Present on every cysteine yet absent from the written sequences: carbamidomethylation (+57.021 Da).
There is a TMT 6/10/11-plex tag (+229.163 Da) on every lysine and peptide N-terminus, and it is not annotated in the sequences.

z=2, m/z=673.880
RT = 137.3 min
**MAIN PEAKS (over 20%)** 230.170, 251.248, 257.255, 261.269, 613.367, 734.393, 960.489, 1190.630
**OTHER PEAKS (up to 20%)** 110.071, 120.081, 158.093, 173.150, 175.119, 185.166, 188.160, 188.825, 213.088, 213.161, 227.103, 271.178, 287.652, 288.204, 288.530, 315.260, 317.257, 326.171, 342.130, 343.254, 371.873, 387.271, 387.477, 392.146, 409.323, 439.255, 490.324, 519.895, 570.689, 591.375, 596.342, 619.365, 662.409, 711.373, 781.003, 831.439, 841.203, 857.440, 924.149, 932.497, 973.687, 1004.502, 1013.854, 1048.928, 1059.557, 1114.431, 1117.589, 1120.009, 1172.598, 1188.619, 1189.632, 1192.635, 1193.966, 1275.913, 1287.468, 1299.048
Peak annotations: 120.081 (imm. F), 158.093 (y1-NH3+), 175.119 (y1+), 185.166 (int(VI-CO)), 213.088 (int(DP)), 213.161 (int(VI)), 227.103 (int(PE)), 230.170 (whole tag), 271.178 (y2-NH3+), 288.204 (y2+), 315.260 (a1+), 326.171 (int(PEV)), 342.130 (int(EDP)), 343.254 (b1+), 387.271 (y3+), 392.146 (int(FED)), 439.255 (int(PEVI)), 490.324 (b2+), 591.375 (a3+), 596.342 (y5-NH3+), 613.367 (y5+), 619.365 (b3+), 711.373 (y6-NH3+), 734.393 (b4+), 831.439 (b5+), 857.440 (y7+), 932.497 (a6+), 960.489 (b6+), 1004.502 (y8+), 1059.557 (b7+)
Top candidate: IFEDPEVIR
ID confidence: 0.99
Calculated monoisotopic mass: 1345.7445 Da | Backbone bonds with an ion: 8 of 8 | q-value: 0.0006 | Protein: Eukaryotic translation initiation factor 3 subunit E (MGAL_10B018328, A0A8B6E095) | Order not fixed by the main ion series: none

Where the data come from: Organism(s): Mytilus galloprovincialis. Conditions of this sample: run type: fraction series; material: gills; mixed conditions: control, solvent control (acetone) and TDCPP 10 µg/L at 7 and 28 days; extract: high pH reversed-phase peptide fraction; fraction: fraction 3. Proteolysis was carried out with trypsin. These spectra were measured on LTQ Orbitrap Elite.